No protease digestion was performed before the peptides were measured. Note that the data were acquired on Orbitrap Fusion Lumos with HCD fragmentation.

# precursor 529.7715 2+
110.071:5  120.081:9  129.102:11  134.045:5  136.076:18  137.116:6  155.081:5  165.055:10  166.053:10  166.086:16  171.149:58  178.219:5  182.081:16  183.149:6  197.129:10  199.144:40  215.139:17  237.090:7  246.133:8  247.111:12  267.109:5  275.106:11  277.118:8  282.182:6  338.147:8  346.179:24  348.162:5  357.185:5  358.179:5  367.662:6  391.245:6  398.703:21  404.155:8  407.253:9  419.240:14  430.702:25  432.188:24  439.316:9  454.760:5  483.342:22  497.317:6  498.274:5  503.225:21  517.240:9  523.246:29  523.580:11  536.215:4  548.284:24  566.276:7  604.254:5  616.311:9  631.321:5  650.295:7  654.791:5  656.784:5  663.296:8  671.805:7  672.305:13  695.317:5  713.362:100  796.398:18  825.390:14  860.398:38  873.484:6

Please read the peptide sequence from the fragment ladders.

Precursor m/z 529.7715 at 2+ works out to 1057.528 Da neutral mass.

Stepping through the y ions from the C-terminus, beginning from water plus a proton (19.018):
y1 166.086: +147.068 = F
y3 432.188: +266.102 = a gap that may be E + H (this step gives no order)
y4 503.225: +71.037 = A
y5 616.311: +113.086 = L/I
y6 713.362: +97.051 = P
y7 860.398: +147.036 = M(+15.99)
The gap from the last y ion to the whole peptide (MH+) is 198.14, which corresponds to possibly V + V

The b series is read from the N-terminus and starts from a proton (1.007):
b2 199.144: +198.137 = possibly V + V
b3 346.179: +147.035 = M(+15.99)

The steps fix {198.137}M(ox)PLA{266.102}F, where a mass stands for residues that they leave open. L is written for L/I.

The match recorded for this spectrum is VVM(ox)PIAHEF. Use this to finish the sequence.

The gap of 198.137 is VV, calculated 198.137.
The gap of 266.102 is HE, calculated 266.102.
Whole peptide: calculated 1057.527 Da, measured 1057.528.

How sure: 0.99
Interpreted peaks: imm H at 110.071 | imm F at 120.081 | y1 at 166.086 | a2 at 171.149 | b2 at 199.144 | internal VM(ox) at 247.111 | internal HE at 267.109 | y2-H2O at 277.118 | b3-CH4SO at 282.182 | internal AHE at 338.147 | b3 at 346.179 | y6++ at 357.185 | internal M(ox)PI at 358.179 | y7-CH4SO++ at 398.703 | internal PIAH at 419.240 | y7++ at 430.702 | y3 at 432.188 | y4 at 503.225 | internal PIAHE at 548.284 | y5 at 616.311 | y6 at 713.362 | y7-CH4SO at 796.398 | y7 at 860.398